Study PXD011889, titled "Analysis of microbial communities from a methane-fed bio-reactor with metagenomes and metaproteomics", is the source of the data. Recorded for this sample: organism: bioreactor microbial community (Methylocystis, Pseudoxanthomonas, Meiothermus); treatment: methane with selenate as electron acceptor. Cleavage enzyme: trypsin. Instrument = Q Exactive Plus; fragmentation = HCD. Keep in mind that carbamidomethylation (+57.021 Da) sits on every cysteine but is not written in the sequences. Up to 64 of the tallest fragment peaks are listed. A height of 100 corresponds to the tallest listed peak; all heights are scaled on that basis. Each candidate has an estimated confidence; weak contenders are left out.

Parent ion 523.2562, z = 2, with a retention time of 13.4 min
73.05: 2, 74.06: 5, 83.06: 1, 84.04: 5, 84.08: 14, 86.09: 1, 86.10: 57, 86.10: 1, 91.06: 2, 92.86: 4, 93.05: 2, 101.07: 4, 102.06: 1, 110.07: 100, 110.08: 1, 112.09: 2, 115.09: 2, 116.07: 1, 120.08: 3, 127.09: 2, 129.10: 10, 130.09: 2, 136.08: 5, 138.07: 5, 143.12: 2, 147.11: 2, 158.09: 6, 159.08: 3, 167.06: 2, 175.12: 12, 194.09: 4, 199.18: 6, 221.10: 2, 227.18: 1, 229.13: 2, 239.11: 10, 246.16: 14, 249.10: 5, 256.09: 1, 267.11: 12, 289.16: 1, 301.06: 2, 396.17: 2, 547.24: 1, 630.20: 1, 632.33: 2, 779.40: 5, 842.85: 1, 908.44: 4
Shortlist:
#1 HEFSAVEAR (high)
Chemical formula: C45H68N14O15 | Precursor mass error: -1.0 ppm | Explained intensity: 57% | Cleavages seen: 5 of 8 | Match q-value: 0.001 | Precursor neutral mass: 1044.498 Da | Order not shown by the fragments: S4-E7
What each peak is: immonium E-H2O 84.04, immonium E 102.06, immonium H 110.07, immonium R-NH3 112.09, immonium F 120.08, y1-NH3 158.09, int SA 159.08, y1 175.12, y2-NH3 229.13, a2 239.11, y2 246.16, b2-H2O 249.10, b2 267.11, b3-H2O 396.17, y6 632.33, y7 779.40, y8 908.44